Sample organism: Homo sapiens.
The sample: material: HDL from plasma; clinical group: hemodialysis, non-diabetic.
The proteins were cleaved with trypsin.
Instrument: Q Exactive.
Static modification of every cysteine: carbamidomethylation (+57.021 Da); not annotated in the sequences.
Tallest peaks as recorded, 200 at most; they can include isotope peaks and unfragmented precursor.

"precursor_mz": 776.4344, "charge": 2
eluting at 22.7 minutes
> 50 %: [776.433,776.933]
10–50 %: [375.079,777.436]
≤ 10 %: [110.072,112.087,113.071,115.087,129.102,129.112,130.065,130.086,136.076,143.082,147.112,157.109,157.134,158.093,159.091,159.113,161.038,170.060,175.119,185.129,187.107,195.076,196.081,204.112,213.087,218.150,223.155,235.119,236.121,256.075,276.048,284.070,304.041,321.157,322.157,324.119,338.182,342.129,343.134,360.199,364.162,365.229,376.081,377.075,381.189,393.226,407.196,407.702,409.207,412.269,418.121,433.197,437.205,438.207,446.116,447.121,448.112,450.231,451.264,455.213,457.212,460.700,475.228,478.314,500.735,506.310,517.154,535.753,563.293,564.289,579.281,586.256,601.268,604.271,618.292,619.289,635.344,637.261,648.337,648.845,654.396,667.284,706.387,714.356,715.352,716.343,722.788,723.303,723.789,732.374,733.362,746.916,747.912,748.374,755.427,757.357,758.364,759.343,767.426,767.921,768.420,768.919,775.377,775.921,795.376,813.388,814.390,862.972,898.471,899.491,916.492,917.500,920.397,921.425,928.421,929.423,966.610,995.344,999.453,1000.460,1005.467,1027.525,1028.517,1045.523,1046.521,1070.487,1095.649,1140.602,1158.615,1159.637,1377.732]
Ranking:
#1 LAARLEALKEN(-nh3)GGAR | fairly confident
Chemical formula: C66H114N22O21 | Monoisotopic mass: 1550.8529 Da | Species: Homo sapiens | Precursor neutral mass: 1550.854 Da | Residues whose order the peaks leave open: L1-A2, A3-R4, A7-L8, G12-A14
Explained peaks:
112.087 → R-NH3 immonium
157.109 → y1-H2O
157.134 → a2
158.093 → y1-NH3
175.119 → y1
185.129 → b2
360.199 → y4
412.269 → b4
457.212 → y5
586.256 → y6
654.396 → b6
714.356 → y7
767.426 → prec-H2O++
767.921 → prec-NH3++
768.420 → prec-NH3++ 13C
768.919 → prec-NH3++ 13C2
776.433 → prec++
776.933 → prec++ 13C
777.436 → prec++ 13C2
898.471 → y9
966.610 → b9
1027.525 → y10
1095.649 → b10
1140.602 → y11
1377.732 → b14